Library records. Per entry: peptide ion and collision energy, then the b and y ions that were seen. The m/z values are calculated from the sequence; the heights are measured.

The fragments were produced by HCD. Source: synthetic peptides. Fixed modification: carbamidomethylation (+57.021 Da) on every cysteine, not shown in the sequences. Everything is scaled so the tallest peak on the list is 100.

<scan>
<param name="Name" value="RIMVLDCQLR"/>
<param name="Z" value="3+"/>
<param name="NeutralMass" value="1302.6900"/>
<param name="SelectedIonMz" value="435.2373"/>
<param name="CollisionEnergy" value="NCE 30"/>
<mzs>175.119 201.120 270.192 288.203 288.650 346.163 401.233 402.705 416.262 500.301 576.292 613.385 691.319 728.412 804.403 888.443 903.472 1016.502</mzs>
<intensities>17 2 10 16 6 2 43 1 19 100 46 17 69 15 13 1 1 1</intensities>
<assignment>"y(1)" "b(3) 2+" "b(2)" "y(2)" "y(4) 2+" "y(5) 2+" "b(3)" "y(6) 2+" "y(3)" "b(4)" "y(4)" "b(5)" "y(5)" "b(6)" "y(6)" "b(7)" "y(7)" "b(8)"</assignment>
</scan>

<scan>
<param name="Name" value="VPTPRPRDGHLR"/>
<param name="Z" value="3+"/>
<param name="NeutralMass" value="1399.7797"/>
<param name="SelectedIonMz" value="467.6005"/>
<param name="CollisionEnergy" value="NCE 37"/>
<mzs>175.119 197.128 288.203 425.262 425.736 460.259 482.283 488.770 552.313 557.299 597.310 602.837 651.363</mzs>
<intensities>100 13 6 5 13 8 60 4 25 12 15 16 41</intensities>
<assignment>"y(1)" "b(2)" "y(2)" "y(3)" "y(7) 2+" "b(8) 2+" "y(4)" "b(9) 2+" "y(9) 2+" "b(10) 2+" "y(5)" "y(10) 2+" "y(11) 2+"</assignment>
</scan>

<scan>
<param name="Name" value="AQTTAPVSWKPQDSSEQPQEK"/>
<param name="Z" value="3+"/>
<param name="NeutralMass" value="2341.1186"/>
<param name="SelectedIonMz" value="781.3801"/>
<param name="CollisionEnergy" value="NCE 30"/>
<mzs>147.113 200.103 301.151 473.235 501.267 629.325 636.789 700.836 837.392 886.926 921.437 932.432 935.453 970.971 1021.495 1047.459 1072.019 1272.570 1400.665</mzs>
<intensities>10 46 15 5 38 6 13 9 24 9 5 10 100 15 17 6 32 55 6</intensities>
<assignment>"y(1)" "b(2)" "b(3)" "b(5)" "y(4)" "y(5)" "y(11) 2+" "y(12) 2+" "y(14) 2+" "y(15) 2+" "b(17) 2+" "y(8)" "y(16) 2+" "y(17) 2+" "y(18) 2+" "y(9)" "y(19) 2+" "y(11)" "y(12)"</assignment>
</scan>

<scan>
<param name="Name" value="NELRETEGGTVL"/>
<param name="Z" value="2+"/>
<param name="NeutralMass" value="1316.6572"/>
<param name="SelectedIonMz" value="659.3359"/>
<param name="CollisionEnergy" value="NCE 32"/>
<mzs>132.102 231.170 244.093 357.177 372.188 436.709 465.220 493.731 513.278 544.254 593.789 602.314 642.321 743.368 872.411 929.432 961.495 986.454 1074.579 1087.501 1186.570</mzs>
<intensities>10 25 17 3 1 3 4 5 6 10 1 1 7 13 36 14 5 37 9 100 15</intensities>
<assignment>"y(1)" "y(2)" "b(2)" "b(3)" "b(6) 2+" "b(7) 2+" "b(8) 2+" "b(9) 2+" "b(4)" "b(10) 2+" "b(11) 2+" "y(11) 2+" "b(5)" "b(6)" "b(7)" "b(8)" "y(9)" "b(9)" "y(10)" "b(10)" "b(11)"</assignment>
</scan>